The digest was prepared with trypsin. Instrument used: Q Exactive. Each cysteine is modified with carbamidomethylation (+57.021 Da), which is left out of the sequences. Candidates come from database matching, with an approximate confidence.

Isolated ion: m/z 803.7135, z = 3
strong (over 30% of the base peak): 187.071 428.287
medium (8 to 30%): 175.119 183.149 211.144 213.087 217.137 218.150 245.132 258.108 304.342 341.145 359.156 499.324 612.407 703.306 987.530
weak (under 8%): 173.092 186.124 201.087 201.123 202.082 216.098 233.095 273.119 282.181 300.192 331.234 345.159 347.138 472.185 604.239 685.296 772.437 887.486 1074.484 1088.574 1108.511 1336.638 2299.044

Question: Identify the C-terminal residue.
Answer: K, lysine.

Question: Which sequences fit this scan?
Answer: {"DAATMNVVSNASCTTNCLAPLAK": "confident, 99%"}

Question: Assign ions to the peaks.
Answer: 218.150: y2, 331.234: y3, 428.287: y4, 499.324: y5, 612.407: y6, 772.437: y7, 987.530: y9, 1088.574: y10, 187.071: b2, 258.108: b3, 359.156: b4, 604.239: b6, 703.306: b7, 1074.484: b11, 201.123: y2-NH3, 341.145: b4-H2O, 472.185: b5-H2O, 685.296: b7-H2O, 173.092: int. AT, 183.149: int. PL-CO, 202.082: int. SN, 211.144: int. PL, 216.098: int. TN, 233.095: int. TM, 273.119: int. SNA, 282.181: int. LAP, 345.159: int. MNV, 347.138: int. TMN

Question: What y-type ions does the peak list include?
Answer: y2, y3, y4, y5, y6, y7, y9 and y10.

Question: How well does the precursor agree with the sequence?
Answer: Taking 803.7117 as the calculated m/z, the error equals +2.2 ppm.